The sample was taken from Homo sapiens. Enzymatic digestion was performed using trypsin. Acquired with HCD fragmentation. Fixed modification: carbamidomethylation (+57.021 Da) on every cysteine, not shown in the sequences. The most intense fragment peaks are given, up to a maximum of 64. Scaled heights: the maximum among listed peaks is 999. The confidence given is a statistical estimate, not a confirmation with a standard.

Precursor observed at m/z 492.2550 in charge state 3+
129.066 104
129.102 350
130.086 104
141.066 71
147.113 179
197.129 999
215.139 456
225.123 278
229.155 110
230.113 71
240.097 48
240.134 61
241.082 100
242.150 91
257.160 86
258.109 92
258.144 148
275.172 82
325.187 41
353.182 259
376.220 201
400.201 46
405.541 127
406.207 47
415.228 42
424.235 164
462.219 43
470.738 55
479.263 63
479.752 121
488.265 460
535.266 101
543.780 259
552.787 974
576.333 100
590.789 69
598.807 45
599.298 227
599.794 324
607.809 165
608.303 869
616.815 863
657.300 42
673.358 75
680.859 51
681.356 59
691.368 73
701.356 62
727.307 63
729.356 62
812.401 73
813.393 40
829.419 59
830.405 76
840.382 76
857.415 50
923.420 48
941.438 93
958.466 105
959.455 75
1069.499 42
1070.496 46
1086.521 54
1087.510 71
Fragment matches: 129.10 y1-H2O; 130.09 y1-NH3; 147.11 y1; 215.14 a2; 225.12 b2-H2O; 230.11 TQ internal; 240.10 QE-H2O internal; 242.15 LQ internal; 257.16 y2-H2O; 258.11 QE internal; 258.14 y2-NH3; 275.17 y2; 353.18 b3-H2O; 376.22 y3; 415.23 y7-H2O++; 424.24 y7++; 479.26 y8-H2O++; 479.75 y8-NH3++; 488.27 y8++; 543.78 y9-H2O++; 552.79 y9++; 576.33 y5; 607.81 y10-H2O++; 608.30 y10-NH3++; 616.82 y10++; 673.36 y11++; 691.37 y6
Possible sequences:
* ELQEQRDSLTQK | 99%
Modified residues: none
Monoisotopic mass: 1473.7423 Da
Share of listed intensity explained: 64%
Bonds covered: 10 of 11
From protein: Homer protein homolog 1 (HOMER1, Q86YM7)
Location: 279-290
Protein's organism: Homo sapiens
Neutral mass: 1473.743 Da